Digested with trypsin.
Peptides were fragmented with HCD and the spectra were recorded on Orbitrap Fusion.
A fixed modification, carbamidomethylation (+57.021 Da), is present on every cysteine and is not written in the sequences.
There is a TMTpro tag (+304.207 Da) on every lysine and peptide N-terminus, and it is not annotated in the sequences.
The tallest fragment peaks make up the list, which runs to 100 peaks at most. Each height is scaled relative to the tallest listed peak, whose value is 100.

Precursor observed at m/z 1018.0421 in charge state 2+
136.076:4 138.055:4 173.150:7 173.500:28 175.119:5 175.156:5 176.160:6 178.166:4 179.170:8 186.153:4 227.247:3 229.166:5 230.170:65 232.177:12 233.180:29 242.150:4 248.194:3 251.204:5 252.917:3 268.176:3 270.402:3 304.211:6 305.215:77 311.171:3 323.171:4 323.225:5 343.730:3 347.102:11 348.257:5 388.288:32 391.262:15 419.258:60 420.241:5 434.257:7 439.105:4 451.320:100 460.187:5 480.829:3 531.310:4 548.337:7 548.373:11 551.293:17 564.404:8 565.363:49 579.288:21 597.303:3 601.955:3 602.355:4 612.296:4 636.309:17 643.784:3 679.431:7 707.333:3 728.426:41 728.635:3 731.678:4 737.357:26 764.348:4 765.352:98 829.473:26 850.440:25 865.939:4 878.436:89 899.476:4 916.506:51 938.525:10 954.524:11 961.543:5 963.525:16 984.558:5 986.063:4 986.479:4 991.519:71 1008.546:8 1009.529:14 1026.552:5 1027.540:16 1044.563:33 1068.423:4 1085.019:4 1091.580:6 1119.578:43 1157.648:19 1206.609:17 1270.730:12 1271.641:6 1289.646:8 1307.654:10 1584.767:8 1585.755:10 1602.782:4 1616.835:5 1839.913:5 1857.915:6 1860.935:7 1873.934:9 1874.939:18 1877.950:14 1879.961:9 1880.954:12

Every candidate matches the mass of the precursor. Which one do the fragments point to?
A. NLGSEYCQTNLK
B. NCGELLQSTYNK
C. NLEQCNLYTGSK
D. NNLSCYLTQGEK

Answer: B

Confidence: 0.99
Identified fragments:
ion	m/z
y1+	451.320
y2+	565.363
y3+	728.426
y4+	829.473
y5+	916.506
y6+	1044.563
y7+	1157.648
y8+	1270.730
y11+	1616.835
b1+	419.258
b2+	579.288
b3+	636.309
b4+	765.352
b5+	878.436
b6+	991.519
b7+	1119.578
b8+	1206.609
b9+	1307.654
b11+	1584.767
y2-NH3+	548.337
y5-NH3+	899.476
y6-H2O+	1026.552
y6-NH3+	1027.540
b9-H2O+	1289.646
a1+	391.262
a2+	551.293
a4+	737.357
a5+	850.440
a6+	963.525
a7+	1091.580
prec-NH3++	1009.529
internal LQ	242.150
internal CGE	347.102
internal CGEL	460.187
imm Y	136.076
intact tag	305.215